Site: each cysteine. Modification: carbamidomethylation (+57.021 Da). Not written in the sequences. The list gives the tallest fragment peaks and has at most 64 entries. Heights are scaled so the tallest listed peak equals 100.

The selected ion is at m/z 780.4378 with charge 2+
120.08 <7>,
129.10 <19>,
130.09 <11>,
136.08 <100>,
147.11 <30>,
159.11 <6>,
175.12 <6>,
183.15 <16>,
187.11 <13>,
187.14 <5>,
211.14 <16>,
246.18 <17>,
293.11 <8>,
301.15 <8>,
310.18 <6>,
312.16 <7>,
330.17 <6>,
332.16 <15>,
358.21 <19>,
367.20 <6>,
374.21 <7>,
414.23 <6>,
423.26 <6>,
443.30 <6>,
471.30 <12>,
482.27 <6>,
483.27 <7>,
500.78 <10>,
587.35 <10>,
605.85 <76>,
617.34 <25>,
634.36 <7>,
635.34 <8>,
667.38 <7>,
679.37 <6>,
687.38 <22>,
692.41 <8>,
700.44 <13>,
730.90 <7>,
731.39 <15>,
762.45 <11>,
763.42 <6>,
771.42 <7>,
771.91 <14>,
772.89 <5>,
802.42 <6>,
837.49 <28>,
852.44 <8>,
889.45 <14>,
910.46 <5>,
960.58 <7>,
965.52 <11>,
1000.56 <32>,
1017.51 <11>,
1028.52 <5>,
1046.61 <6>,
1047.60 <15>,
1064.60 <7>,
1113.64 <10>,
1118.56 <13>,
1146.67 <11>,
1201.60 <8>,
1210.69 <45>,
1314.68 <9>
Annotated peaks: y1-18 at 129.10 | y1-17 at 130.09 | Imm-Y at 136.08 | y1 at 147.11 | a2 at 159.11 | internal PI-28 at 183.15 | b2 at 187.11 | internal PI at 211.14 | y2 at 246.18 | b3-18 at 332.16 | internal YPI at 374.21 | y8^2+ at 500.78 | y5 at 587.35 | y10^2+ at 605.85 | y11^2+ at 687.38 | y6 at 700.44 | y12^2+ at 730.90 | parent-18^2+ at 771.42 | y7 at 837.49 | y8 at 1000.56 | y9 at 1113.64 | b10 at 1201.60 | y10 at 1210.69 | b11 at 1314.68
Candidate: VSYPIYHINNIVK
Estimated probability: 0.99
Not ruled out: none
Modifications: none; Elemental formula: C74H114N18O19; Calculated monoisotopic mass: 1558.8508 Da; Mass error: +6.6 ppm; Cleavages seen: 11 of 12; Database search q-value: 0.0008; Protein: Phosphoenolpyruvate carboxykinase (ATP) (pckA, A0A6N2V4I3); Taxon: Bacteroides intestinalis; Order taken from the database: none

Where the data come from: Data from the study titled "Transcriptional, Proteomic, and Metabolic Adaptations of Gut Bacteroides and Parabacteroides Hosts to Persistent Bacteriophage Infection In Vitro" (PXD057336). Protease: trypsin. Which instrument and fragmentation? Orbitrap Exploris 480 and HCD.